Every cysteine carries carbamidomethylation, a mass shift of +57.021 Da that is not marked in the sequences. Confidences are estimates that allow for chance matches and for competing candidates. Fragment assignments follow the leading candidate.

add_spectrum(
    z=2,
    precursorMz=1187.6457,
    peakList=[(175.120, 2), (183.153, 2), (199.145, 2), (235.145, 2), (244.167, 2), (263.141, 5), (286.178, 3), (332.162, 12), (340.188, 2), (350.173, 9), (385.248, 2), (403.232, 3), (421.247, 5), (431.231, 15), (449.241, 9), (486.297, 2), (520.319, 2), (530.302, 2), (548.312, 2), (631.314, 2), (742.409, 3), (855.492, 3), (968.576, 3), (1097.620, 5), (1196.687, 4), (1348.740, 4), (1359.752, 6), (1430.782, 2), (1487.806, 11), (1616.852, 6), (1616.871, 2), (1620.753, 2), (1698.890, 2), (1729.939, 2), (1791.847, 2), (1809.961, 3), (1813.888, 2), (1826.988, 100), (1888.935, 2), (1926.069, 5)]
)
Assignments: 244.167 is y2, 742.409 is y6, 855.492 is y7, 968.576 is y8, 1097.620 is y9, 1196.687 is y10, 1359.752 is y11, 1430.782 is y12, 1487.806 is y13, 1616.852 is y14, 1729.939 is y15, 1826.988 is y16, 1926.069 is y17, 263.141 is b2, 350.173 is b3, 449.241 is b4, 548.312 is b5, 1809.961 is y16-NH3, 332.162 is b3-H2O, 431.231 is b4-H2O, 530.302 is b5-H2O, 235.145 is a2, 421.247 is a4, 520.319 is a5, 199.145 is internal VV, 286.178 is internal SVV, 340.188 is internal PIE, 631.314 is internal PIEGAY
Candidates:
1. VYSVVPIEGAYVEIINRPMPK [99%]
Monoisotopic mass: 2373.2766 Da
Mass error: +0.1 ppm
Observed mass: 2373.277 Da

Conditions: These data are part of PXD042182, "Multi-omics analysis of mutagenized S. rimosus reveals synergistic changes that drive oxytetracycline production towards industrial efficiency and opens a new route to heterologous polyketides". Organism of origin: Streptomyces rimosus subsp. rimosus. Recorded for this sample: material: cells. Protease for the digest: trypsin. Instrument | Q Exactive HF. Fragment peaks have been charge-reduced to 1+ wherever their charge could be determined.